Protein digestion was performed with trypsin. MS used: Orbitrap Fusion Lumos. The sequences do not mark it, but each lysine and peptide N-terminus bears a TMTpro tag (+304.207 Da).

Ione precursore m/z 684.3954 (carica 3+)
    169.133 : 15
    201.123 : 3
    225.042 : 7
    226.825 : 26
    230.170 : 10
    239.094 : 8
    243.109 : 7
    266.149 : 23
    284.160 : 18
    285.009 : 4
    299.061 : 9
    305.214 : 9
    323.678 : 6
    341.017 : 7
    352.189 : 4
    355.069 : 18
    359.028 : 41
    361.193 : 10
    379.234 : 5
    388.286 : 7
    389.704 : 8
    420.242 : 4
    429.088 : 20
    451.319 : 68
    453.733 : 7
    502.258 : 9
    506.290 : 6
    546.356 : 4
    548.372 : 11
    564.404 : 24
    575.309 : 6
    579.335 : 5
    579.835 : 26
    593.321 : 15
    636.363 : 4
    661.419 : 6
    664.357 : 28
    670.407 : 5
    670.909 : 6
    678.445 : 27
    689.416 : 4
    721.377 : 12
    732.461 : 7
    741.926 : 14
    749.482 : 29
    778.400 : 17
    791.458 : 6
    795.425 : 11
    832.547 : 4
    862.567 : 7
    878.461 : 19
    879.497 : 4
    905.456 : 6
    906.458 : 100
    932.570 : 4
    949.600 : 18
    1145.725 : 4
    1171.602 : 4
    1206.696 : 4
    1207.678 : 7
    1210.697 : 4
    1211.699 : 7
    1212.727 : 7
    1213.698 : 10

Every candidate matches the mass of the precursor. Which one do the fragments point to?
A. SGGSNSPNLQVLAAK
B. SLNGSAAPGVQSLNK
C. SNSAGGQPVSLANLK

C.

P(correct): 0.99
Marked peaks: y1 +K 451.319, y2 +L 564.404, y3 +N 678.445, y4 +A 749.482, y5 +L 862.567, y6 +S 949.600, y8 +PV 1145.725, b2 +SN 506.290, b3 +S 593.321, b4 +A 664.357, b5 +G 721.377, b6 +G 778.400, b7 +Q 906.458, y3-17 661.419, y4-17 732.461, y6-17 932.570, b3-18 575.309, b10-18 1171.602, a4 636.363, a7 878.461, internal SL 201.123, internal GGQ 243.109, internal PVS-18 266.149, internal PVS 284.160, tag ion 305.214